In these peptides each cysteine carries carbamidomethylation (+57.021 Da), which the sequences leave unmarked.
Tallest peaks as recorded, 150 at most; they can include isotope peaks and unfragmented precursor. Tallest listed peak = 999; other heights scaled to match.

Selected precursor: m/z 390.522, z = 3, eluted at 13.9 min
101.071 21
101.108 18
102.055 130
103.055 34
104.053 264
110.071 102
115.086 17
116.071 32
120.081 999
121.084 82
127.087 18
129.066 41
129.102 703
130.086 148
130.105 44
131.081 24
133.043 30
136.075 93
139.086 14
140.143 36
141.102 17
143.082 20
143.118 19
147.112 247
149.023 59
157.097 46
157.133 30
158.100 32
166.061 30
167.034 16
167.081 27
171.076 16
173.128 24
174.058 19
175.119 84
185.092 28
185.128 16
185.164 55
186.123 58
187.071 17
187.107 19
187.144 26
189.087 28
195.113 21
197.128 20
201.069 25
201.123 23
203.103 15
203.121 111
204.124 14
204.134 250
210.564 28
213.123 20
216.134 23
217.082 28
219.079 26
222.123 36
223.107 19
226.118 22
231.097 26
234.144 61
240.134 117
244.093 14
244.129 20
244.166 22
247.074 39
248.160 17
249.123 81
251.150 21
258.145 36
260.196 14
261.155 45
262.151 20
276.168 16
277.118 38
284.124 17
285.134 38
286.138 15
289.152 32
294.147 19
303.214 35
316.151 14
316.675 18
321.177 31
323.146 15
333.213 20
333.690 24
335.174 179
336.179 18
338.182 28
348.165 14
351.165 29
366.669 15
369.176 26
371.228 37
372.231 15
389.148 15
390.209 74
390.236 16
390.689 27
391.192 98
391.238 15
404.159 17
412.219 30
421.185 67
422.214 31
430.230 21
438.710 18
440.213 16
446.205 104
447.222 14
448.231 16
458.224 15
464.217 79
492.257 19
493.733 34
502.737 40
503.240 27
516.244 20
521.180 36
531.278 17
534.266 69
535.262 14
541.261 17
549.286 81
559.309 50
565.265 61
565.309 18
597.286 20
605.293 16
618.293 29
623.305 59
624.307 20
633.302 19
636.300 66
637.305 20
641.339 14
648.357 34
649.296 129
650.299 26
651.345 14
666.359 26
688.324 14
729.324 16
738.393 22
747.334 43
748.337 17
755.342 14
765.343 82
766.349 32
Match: FEKEATEMGK (99%)
Chemical formula: C50H80N12O18S | Monoisotopic mass: 1168.5434 Da | Matched intensity: 55% | Protein: Elongation factor 1-alpha (LOC116294151, A0A6P8HMH9) | Protein positions: 50-59 | Observed mass: 1168.544 Da
What each peak is:
mz,ion
147.112,y1
204.134,y2
335.174,y3
464.217,y4
565.265,y5
636.300,y6
765.343,y7
447.222,y8++
277.118,b2
605.293,b5
129.102,y1-H2O
130.086,y1-NH3
186.123,y2-H2O
187.107,y2-NH3
446.205,y4-H2O
618.293,y6-H2O
747.334,y7-H2O
438.710,y8-NH3++
502.737,y9-H2O++
516.244,b4-H2O
294.147,b5-H2O++
688.324,b6-H2O
249.123,a2
203.103,internal TE-CO
231.097,internal TE
240.134,internal EK-H2O
258.145,internal EK
430.230,internal KEAT
458.224,internal EKEA
101.108,immonium K
102.055,immonium E
104.053,immonium M
120.081,immonium F
121.084,immonium F isotope
130.105,y1-H2O isotope
336.179,y3 isotope
503.240,y9-H2O++ isotope
637.305,y6 isotope
748.337,y7-H2O isotope
766.349,y7 isotope

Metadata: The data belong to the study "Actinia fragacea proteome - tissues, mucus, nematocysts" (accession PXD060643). Biological source: Actinia fragacea. Protein digestion was performed with trypsin. Mass spectrometer: Q Exactive HF.